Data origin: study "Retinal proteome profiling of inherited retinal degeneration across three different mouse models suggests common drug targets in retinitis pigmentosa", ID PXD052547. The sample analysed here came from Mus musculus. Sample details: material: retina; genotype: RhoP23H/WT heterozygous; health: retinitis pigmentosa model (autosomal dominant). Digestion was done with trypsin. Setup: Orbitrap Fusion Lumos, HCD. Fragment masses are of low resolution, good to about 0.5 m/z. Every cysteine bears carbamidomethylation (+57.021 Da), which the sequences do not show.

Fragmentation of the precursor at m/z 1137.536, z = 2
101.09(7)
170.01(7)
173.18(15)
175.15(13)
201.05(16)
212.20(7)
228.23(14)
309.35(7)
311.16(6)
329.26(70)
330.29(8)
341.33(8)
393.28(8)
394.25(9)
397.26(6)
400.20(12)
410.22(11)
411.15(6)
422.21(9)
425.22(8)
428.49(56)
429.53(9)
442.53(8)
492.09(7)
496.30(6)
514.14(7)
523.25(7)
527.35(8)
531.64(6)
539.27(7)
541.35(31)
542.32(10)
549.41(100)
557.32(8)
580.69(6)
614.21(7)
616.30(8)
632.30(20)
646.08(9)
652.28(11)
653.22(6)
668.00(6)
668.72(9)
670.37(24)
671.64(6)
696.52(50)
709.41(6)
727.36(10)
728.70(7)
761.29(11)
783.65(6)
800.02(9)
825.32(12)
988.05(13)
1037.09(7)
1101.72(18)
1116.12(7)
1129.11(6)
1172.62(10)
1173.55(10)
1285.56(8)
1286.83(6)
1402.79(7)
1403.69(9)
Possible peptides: {"SLQVLEGCWVLYEM(+15.99)PNYR with an M+1 precursor": 0.90}
Modified residues: oxidation on M14; Elemental formula: C102H153N25O30S2; Intensity explained: 61%; Backbone bonds with an ion: 12 of 17; Protein match: Gamma-crystallin C (Crygc, Q61597)
Annotated peaks:
| m/z | ion |
|---|---|
| 173.18 | a2 |
| 175.15 | y1 |
| 201.05 | b2 |
| 311.16 | b3-H2O |
| 329.26 | b3 |
| 400.20 | a4 |
| 410.22 | b4-H2O |
| 428.49 | b4 |
| 429.53 | b4 M+1 |
| 523.25 | b5-H2O |
| 541.35 | b5 |
| 542.32 | b5 M+1 |
| 549.41 | y4 |
| 652.28 | b6-H2O |
| 653.22 | b6-H2O M+1 |
| 670.37 | b6 |
| 696.52 | y5 |
| 709.41 | b7-H2O |
| 727.36 | b7 |
| 825.32 | y6 |
| 1037.09 | y16++ |
| 1101.72 | y8 |
| 1172.62 | b10 |
| 1285.56 | b11 |